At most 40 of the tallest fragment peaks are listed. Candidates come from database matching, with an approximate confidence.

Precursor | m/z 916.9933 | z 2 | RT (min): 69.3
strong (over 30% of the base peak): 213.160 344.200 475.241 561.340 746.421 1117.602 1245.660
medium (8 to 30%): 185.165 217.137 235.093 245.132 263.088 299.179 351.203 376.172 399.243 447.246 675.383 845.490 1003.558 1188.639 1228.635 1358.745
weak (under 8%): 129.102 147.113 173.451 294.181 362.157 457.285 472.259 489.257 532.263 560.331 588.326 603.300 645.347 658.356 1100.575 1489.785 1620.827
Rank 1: VIMMIGANSAVANPIGFK [confident]
Mods: none | Elemental formula: C82H137N21O22S2 | Calculated mass: 1831.9688 Da | Matched intensity: 93% | Backbone bonds with an ion: 14 of 17 | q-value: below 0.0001 | Source protein: Formate dehydrogenase, catalytic subunit alpha FdhA (fdhA3, A0AA86AQU3) | Residues: 216-233 | Protein's organism: Sulfurospirillum multivorans | Precursor neutral mass: 1831.972 Da
Peaks accounted for: 129.102 -> y1-H2O; 147.113 -> y1; 185.165 -> a2; 213.160 -> b2; 217.137 -> internal IM-CO; 235.093 -> internal MM-CO; 245.132 -> internal IM; 263.088 -> internal MM; 294.181 -> y2; 344.200 -> b3; 351.203 -> y3; 376.172 -> internal IMM; 447.246 -> a4; 475.241 -> b4; 489.257 -> internal IMMI; 560.331 -> a5; 561.340 -> y5; 588.326 -> b5; 645.347 -> b6; 658.356 -> y6-NH3; 675.383 -> y6; 746.421 -> y7; 845.490 -> y8; 1003.558 -> y10; 1100.575 -> y11-NH3; 1117.602 -> y11; 1188.639 -> y12; 1228.635 -> y13-NH3; 1245.660 -> y13; 1358.745 -> y14; 1489.785 -> y15; 1620.827 -> y16

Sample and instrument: Species listed for the study: Sulfurospirillum multivorans and Sulfurospirillum cavolei NBRC 109482. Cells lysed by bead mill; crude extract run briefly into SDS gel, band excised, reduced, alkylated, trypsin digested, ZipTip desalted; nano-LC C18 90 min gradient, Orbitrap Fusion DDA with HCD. The sample: material: cells; extract: crude extract, short SDS gel cleanup. Digested with trypsin. Note that the data were acquired on Orbitrap Fusion with HCD fragmentation.